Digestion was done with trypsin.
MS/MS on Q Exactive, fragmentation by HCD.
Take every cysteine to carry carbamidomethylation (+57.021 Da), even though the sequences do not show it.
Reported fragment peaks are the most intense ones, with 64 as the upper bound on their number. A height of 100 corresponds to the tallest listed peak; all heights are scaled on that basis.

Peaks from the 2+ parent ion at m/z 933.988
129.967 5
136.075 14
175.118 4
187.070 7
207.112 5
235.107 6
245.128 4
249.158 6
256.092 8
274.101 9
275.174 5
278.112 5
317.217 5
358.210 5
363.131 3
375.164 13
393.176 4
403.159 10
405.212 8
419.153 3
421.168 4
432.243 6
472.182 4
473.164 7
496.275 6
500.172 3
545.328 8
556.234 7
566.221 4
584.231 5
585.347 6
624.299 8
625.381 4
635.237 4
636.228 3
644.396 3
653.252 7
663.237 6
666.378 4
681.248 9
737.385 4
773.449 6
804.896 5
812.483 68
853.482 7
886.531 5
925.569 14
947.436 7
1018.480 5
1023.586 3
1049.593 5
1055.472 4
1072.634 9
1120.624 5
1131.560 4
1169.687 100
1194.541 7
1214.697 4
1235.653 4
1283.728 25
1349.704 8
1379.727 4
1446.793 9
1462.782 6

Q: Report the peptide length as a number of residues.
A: 17 residues.

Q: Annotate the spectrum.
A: y3 +GLK = 317.217, y4 +D = 432.243, y5 +I = 545.328, y6 +V = 644.396, y8 +PA = 812.483, y9 +L = 925.569, y10 +F = 1072.634, y11 +P = 1169.687, y11++ = 585.347, y12 +N = 1283.728, y13 +Y = 1446.793, b2 +GE = 187.070, b3 +S = 274.101, b4 +F = 421.168, b5 +Y = 584.231, b9 = 1055.472, b3-H2O = 256.092, b4-H2O = 403.159, b5-H2O = 566.221, b6-NH3 = 681.248, a4 = 393.176, a5 = 556.234, int(SF-CO) = 207.112, int(SF) = 235.107, int(PF) = 245.128, int(YN) = 278.112, int(PFL) = 358.210, int(YNP) = 375.164, int(PAVID) = 496.275, immonium Y = 136.075

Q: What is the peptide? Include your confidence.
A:
1) GESFYNPFLPAVIDGLK [very strong, 99%]

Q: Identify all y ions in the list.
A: y3, y4, y5, y6, y8, y9, y10, y11, y12 and y13.

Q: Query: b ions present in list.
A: b2, b3, b4, b5 and b9.